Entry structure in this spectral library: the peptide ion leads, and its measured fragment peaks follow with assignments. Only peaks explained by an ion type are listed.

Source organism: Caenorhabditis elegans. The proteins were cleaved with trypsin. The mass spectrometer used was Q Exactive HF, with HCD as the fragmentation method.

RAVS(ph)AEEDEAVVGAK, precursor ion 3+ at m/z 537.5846
129.102 100 y1-H2O
130.086 16 y1-NH3
147.113 48 y1
258.146 13 y3-NH3
275.171 86 y3
327.213 13 b3
374.241 61 y4
415.185 11 int. DEAV
467.274 84 b5-H3PO4
473.309 36 y5
544.347 62 y6
596.315 70 b6-H3PO4
673.387 15 y7
694.293 13 b6
788.417 31 y8
840.388 26 b8-H3PO4
917.458 12 y9
Chance of being right: 0.99

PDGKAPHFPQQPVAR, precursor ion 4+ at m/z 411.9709
120.081 99 imm(F)
158.092 11 y1-NH3
175.119 67 y1
213.088 13 b2
226.119 14 b5-H2O^2
235.120 10 b5^2
246.156 34 y2
345.224 28 y3
352.178 13 b7^2
425.714 33 b8^2
442.278 100 y4
Chance of being right: 0.99

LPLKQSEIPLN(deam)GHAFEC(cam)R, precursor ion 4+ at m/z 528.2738
175.119 9 y1
183.149 73 a2
211.144 41 b2
217.082 5 int. SE
326.171 11 int. PLN(deam)
335.150 33 y2
339.240 11 int. PLK
389.726 13 b7-H2O^2
398.732 12 b7^2
401.185 30 y10^3
410.181 18 y6^2
438.691 16 y7^2
464.193 13 y3
467.297 6 int. PLKQ
496.206 64 y8^2
520.248 6 int. PLN(deam)GH
543.743 6 y9-H2O^2
552.749 44 y9^2
592.272 16 y10-H2O^2
596.292 11 y15^3
601.275 100 y10^2
611.261 39 y4
666.340 12 y17^3
682.298 50 y5
683.375 13 int. PLKQSE
778.442 10 b7-H2O
796.457 55 b7
819.357 14 y6
876.377 30 y7
909.543 10 b8
991.404 57 y8
1104.488 13 y9
1201.544 17 y10
Chance of being right: 0.99